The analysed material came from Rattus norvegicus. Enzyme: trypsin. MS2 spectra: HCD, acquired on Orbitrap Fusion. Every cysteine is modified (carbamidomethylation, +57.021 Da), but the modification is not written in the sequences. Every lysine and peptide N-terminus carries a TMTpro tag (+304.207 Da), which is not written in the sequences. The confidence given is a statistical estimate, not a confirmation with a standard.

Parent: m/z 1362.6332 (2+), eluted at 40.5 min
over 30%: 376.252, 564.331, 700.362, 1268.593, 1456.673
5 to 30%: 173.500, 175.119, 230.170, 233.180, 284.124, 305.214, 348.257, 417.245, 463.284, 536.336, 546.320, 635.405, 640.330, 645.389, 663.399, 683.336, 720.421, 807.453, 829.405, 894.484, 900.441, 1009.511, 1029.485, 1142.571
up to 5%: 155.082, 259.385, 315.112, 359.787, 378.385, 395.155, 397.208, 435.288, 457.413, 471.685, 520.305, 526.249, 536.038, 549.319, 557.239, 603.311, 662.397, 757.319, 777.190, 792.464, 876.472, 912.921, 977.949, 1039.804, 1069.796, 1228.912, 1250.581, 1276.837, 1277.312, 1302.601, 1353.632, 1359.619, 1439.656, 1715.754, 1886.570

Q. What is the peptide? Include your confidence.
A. {"ASTVGSSDSGDPGCLEAEPGELER": 0.99}

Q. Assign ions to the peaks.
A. 175.119 y1 +R, 417.245 y3 +LE, 603.311 y5 +GE, 700.362 y6 +P, 829.405 y7 +E, 900.441 y8 +A, 1029.485 y9 +E, 1142.571 y10 +L, 1302.601 y11 +C, 1359.619 y12 +G, 1456.673 y13 +P, 1715.754 y16 +SGD, 376.252 b1 +A, 463.284 b2 +S, 564.331 b3 +T, 663.399 b4 +V, 720.421 b5 +G, 807.453 b6 +S, 894.484 b7 +S, 1009.511 b8 +D, 1268.593 b11 +SGD, 683.336 y6-NH3, 1439.656 y13-NH3, 546.320 b3-H2O, 645.389 b4-H2O, 876.472 b7-H2O, 1250.581 b11-H2O, 348.257 a1, 435.288 a2, 536.336 a3, 635.405 a4, 1353.632 precursor-H2O++, 155.082 internal PG, 284.124 internal EPG, 315.112 internal PGC, 397.208 internal PGEL, 526.249 internal PGELE, 557.239 internal PGCLE, 305.214 tag ion

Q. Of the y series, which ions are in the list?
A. y1, y3, y5, y6, y7, y8, y9, y10, y11, y12, y13 and y16.

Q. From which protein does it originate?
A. Myosin phosphatase Rho-interacting protein (Mprip, Q9ERE6), residues 563 to 586.

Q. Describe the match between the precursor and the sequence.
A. Calculation gives m/z 1362.6331, hence an error of +0.1 ppm.